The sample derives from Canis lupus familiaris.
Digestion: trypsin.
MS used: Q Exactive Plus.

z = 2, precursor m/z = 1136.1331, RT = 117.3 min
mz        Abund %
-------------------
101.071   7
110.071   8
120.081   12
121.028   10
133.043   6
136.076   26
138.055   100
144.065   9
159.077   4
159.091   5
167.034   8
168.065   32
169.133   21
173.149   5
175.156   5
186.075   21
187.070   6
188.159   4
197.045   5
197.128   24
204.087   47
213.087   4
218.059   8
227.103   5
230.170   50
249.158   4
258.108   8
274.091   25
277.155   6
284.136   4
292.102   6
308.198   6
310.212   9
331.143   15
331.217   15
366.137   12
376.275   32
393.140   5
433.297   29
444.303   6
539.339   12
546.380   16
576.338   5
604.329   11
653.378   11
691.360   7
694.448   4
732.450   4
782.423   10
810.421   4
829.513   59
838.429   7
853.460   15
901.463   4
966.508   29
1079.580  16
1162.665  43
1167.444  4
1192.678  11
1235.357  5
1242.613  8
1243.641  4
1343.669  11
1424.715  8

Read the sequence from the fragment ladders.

The precursor has m/z 1136.1331 and charge 2+, which gives a neutral mass of 2270.252 Da.

From a start of water plus a proton (19.018), the y ions read from the C-terminal end:
y1 376.275: +357.257 = K(+229.16)
y2 433.297: +57.022 = G
y3 546.380: +113.083 = L/I
y4 732.450: +186.070 = W
y5 829.513: +97.063 = P
y ion 1192.678: +363.165 = an unread stretch
Remaining mass between the last y ion and MH+: 1078.58 = an unread stretch

Here is the b series, read from the N-terminus and starting from a proton (1.007):
b1 331.217: +330.210 = T with the terminal +229.16
b2 444.303: +113.086 = L/I
b3 604.329: +160.026 = C(+57.02)
b4 691.360: +87.031 = S
b5 838.429: +147.069 = F
b7 1079.580: +241.151 = perhaps L/I + Q (order unknown)

Result: (tmt)-TLC(cam)SF<241.151><363.165>PWLGK(tmt), incomplete where a mass is shown. Mass does not tell L from I, so L stands for either.

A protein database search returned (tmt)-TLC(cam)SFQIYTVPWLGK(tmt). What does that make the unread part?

241.151: QI, 241.143 by calculation
363.165: YTV, 363.179 by calculation
The peptide's calculated mass is 2270.254 Da.

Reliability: 99%
Peaks accounted for:
mz,ion
829.513,y5
230.170,cleaved tag
376.275,y1
433.297,y2
966.508,b6
136.076,Y immonium
1079.580,b7
546.380,y3
331.217,b1
120.081,F immonium
1343.669,b9
1192.678,y8
604.329,b3
691.360,b4
838.429,b5
101.071,Q immonium
133.043,C(cam) immonium
444.303,b2
576.338,a3
159.091,W immonium
732.450,y4